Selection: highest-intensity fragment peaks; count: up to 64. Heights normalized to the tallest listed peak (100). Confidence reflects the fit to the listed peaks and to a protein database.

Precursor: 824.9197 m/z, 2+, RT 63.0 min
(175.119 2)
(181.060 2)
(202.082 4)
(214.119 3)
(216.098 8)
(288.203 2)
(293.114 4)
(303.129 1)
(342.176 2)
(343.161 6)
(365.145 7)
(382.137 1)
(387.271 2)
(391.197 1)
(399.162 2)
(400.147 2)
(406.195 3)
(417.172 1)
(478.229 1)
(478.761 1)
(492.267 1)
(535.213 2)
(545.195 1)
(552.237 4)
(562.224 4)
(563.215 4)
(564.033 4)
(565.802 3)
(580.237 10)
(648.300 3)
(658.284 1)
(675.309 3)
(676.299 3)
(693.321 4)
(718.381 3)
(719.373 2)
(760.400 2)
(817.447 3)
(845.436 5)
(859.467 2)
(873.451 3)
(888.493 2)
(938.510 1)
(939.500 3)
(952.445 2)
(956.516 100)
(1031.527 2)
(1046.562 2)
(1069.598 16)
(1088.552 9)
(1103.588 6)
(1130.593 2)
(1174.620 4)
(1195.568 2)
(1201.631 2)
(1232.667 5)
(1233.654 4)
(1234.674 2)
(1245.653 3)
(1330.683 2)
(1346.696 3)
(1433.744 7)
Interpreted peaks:
175.119: y1
202.082: internal SN
216.098: b2
288.203: y2
303.129: b3
343.161: internal QDV
365.145: internal SNY
387.271: y3
391.197: internal NYI
399.162: b4-H2O
400.147: b4-NH3
417.172: b4
478.229: internal SNYI
478.761: y8(2+)
552.237: a5
562.224: b5-H2O
563.215: b5-NH3
580.237: b5
675.309: b6-H2O
676.299: b6-NH3
693.321: b6
859.467: y7
938.510: y8-H2O
956.516: y8
1069.598: y9
1232.667: y10
1346.696: y11
1433.744: y12
Candidates, best first:
  SQSNYIPTQQDVLR, probability 0.99
Modifications: none | Elemental formula: C70H113N21O25 | Matched intensity: 69% | Bonds covered: 9 of 13 | Protein: Guanine nucleotide-binding protein G(i) subunit alpha-3 (GNAI3, P08754) | Location: 163-176 | Measured neutral mass: 1647.825 Da | Order not fixed by the main ion series: S1-Q2, T8-D11

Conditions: organism=Homo sapiens. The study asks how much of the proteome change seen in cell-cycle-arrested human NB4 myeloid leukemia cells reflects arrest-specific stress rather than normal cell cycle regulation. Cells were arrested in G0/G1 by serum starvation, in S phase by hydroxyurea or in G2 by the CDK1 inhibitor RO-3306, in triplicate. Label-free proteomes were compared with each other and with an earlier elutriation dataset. Sample details: strain: NB4; material: cells; medium: RPMI-1640; method: label-free nanoLC-MS/MS, Q Exactive, Top10 HCD. Dissociation method: HCD.